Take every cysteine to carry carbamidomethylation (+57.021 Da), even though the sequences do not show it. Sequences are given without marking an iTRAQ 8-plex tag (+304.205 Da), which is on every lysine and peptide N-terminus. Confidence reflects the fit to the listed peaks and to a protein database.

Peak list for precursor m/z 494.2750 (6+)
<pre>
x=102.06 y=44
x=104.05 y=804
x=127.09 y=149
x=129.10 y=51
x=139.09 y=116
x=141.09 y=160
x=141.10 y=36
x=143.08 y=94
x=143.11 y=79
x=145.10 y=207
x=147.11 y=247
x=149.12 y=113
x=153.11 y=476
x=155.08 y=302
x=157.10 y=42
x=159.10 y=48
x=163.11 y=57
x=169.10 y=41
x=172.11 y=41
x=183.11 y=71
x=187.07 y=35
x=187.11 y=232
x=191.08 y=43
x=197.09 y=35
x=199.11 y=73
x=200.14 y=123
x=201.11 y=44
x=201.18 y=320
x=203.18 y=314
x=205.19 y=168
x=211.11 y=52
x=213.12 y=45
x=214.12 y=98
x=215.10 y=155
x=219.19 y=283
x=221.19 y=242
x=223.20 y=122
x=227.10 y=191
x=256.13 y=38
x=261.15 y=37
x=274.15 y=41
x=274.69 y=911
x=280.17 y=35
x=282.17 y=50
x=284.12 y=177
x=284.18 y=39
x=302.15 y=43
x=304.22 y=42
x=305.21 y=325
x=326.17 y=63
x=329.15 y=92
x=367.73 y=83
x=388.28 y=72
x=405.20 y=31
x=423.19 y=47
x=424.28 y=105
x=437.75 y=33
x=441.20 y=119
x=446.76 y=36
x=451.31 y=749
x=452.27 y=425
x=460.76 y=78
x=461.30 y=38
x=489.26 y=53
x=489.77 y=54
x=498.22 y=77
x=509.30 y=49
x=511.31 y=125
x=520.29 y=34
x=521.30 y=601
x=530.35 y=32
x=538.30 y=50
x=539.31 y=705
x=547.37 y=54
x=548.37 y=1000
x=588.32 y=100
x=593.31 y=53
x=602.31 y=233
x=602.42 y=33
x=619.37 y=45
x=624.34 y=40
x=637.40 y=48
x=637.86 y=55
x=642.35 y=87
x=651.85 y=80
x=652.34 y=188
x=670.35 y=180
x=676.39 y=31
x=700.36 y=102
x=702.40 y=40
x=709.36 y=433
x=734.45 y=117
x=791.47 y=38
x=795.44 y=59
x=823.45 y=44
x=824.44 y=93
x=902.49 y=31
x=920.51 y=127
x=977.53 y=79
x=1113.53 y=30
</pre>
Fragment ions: 102.06 imm. E, 104.05 imm. M, 274.69 y2²⁺, 302.15 internal PGF, 305.21 intact tag, 329.15 internal DVN, 424.28 a1, 441.20 internal PEVD, 451.31 y1, 511.31 a2, 521.30 b2-H2O, 530.35 y2-H2O, 539.31 b2, 548.37 y2, 619.37 internal KGE, 637.40 internal GFK, 642.35 a3, 652.34 b3-H2O, 670.35 b3, 676.39 internal KGEG, 702.40 b7²⁺, 734.45 internal PGFK, 791.47 internal PGFKG, 920.51 internal PGFKGE
Candidate: FSMPGFKGEGPEVDVNLPK 90%
Mods: only the fixed ones
Mass error: -6.1 ppm
Matched intensity: 45%
Bonds covered: 5 of 18
Neutral mass: 2959.606 Da
Order not fixed by the main ion series: F1-S2, P4-K7, G8-L17

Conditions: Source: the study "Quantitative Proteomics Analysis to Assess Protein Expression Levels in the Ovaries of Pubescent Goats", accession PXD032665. The analysed material came from Capra hircus. Proteins were subjected to digestion with trypsin. MS used: Q Exactive HF.